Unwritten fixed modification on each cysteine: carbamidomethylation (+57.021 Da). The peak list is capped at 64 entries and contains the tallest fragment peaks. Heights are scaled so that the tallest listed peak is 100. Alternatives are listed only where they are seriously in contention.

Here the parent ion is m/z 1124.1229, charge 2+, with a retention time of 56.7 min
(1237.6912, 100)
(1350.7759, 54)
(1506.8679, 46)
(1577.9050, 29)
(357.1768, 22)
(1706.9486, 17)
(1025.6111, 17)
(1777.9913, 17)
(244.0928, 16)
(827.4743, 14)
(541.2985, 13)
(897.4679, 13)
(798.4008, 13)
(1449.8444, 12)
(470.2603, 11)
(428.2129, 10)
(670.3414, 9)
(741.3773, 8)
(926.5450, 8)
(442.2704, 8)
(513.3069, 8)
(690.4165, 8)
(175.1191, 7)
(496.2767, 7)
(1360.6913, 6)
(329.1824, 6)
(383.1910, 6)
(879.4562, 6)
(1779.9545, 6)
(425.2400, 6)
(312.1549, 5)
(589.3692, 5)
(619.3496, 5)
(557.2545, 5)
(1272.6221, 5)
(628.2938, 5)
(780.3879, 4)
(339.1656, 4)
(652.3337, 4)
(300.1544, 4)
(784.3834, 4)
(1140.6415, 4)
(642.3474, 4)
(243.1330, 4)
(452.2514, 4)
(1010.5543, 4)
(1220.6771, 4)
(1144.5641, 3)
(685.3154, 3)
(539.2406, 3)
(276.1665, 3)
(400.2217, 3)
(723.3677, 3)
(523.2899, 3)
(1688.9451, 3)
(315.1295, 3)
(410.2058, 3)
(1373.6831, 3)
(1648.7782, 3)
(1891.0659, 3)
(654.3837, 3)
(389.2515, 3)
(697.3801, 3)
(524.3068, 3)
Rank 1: GGELLAEAGVLPDVVHTSLLTR (prob. 99%)
Modifications: none
Chemical formula: C99H167N27O32
Calculated mass: 2246.2270 Da
Matched intensity: 84%
Backbone bonds with an ion: 18 of 21
Organism: Frankia alni
Order taken from the database: G1-E3, S18-L19
Annotated peaks:
(1237.6912, 100) (y11)
(1350.7759, 54) (y12)
(1506.8679, 46) (y14)
(1577.9050, 29) (y15)
(357.1768, 22) (b4)
(1706.9486, 17) (y16)
(1025.6111, 17) (y9)
(1777.9913, 17) (y17)
(244.0928, 16) (b3)
(827.4743, 14) (y7)
(541.2985, 13) (b6)
(897.4679, 13) (b10)
(798.4008, 13) (b9)
(1449.8444, 12) (y13)
(470.2603, 11) (b5)
(428.2129, 10) (unknown)
(670.3414, 9) (b7)
(741.3773, 8) (b8)
(926.5450, 8) (y8)
(442.2704, 8) (unknown)
(513.3069, 8) (a6)
(690.4165, 8) (y6)
(175.1191, 7) (y1)
(496.2767, 7) (unknown)
(1360.6913, 6) (unknown)
(329.1824, 6) (a4)
(383.1910, 6) (unknown)
(879.4562, 6) (b10-H2O)
(1779.9545, 6) (unknown)
(425.2400, 6) (int(VLPD))
(312.1549, 5) (int(PDV))
(589.3692, 5) (y5)
(619.3496, 5) (y11++)
(557.2545, 5) (unknown)
(1272.6221, 5) (unknown)
(628.2938, 5) (unknown)
(780.3879, 4) (b9-H2O)
(339.1656, 4) (b4-H2O)
(652.3337, 4) (b7-H2O)
(300.1544, 4) (int(GEL))
(784.3834, 4) (unknown)
(1140.6415, 4) (y10)
(642.3474, 4) (a7)
(243.1330, 4) (int(EL))
(452.2514, 4) (b5-H2O)
(1010.5543, 4) (b11)
(1220.6771, 4) (unknown)
(1144.5641, 3) (unknown)
(685.3154, 3) (unknown)
(539.2406, 3) (unknown)
(276.1665, 3) (y2)
(400.2217, 3) (unknown)
(723.3677, 3) (b8-H2O)
(523.2899, 3) (b6-H2O)
(1688.9451, 3) (y16-H2O)
(315.1295, 3) (unknown)
(410.2058, 3) (unknown)
(1373.6831, 3) (unknown)
(1648.7782, 3) (unknown)
(1891.0659, 3) (y18)
(654.3837, 3) (unknown)
(389.2515, 3) (y3)
(697.3801, 3) (unknown)
(524.3068, 3) (unknown)

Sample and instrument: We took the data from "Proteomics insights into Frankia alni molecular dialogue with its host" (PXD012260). Organism: Frankia alni ACN14a. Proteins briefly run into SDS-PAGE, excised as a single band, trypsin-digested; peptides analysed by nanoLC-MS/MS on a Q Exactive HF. The sample: strain: ACN14a. enzyme=trypsin.